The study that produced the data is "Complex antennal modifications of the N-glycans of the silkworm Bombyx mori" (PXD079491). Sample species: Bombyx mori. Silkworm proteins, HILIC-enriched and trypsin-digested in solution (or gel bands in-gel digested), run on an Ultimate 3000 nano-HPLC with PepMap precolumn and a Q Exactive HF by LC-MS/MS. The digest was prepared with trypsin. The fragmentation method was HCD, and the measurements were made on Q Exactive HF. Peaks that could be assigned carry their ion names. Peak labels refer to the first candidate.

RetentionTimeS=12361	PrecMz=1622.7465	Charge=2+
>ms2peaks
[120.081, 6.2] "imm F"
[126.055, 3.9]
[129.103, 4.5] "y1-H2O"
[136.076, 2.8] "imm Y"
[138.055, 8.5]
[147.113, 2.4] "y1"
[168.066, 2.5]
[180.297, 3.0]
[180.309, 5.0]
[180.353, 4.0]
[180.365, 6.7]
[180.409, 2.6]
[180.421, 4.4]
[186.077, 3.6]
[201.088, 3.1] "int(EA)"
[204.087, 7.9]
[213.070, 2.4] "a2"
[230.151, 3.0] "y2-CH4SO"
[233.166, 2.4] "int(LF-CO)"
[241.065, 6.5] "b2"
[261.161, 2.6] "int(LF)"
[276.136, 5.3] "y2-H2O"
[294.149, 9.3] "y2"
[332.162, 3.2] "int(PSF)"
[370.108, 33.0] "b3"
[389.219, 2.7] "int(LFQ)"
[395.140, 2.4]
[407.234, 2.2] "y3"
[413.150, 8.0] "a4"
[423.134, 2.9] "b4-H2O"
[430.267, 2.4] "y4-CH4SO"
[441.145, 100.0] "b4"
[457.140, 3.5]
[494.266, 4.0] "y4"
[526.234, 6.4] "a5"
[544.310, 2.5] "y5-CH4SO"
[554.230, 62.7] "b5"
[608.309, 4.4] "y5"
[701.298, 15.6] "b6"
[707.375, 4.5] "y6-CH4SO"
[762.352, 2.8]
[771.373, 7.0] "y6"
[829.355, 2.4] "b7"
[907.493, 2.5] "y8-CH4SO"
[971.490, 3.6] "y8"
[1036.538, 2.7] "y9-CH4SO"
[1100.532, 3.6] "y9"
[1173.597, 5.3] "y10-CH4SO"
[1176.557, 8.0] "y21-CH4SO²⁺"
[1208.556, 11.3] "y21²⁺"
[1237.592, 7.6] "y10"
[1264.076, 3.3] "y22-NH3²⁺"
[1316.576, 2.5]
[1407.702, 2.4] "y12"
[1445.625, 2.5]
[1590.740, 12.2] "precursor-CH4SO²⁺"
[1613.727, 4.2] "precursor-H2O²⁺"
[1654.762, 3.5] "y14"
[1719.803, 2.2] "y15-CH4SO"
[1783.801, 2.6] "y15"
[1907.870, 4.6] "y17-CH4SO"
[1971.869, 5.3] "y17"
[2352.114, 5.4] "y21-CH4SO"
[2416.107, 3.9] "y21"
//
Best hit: C[Pyro-carbamidomethyl]PEALFQPSFLGMESC[Carbamidomethyl]GIHETVYNSIM[Oxidation]K (0.75)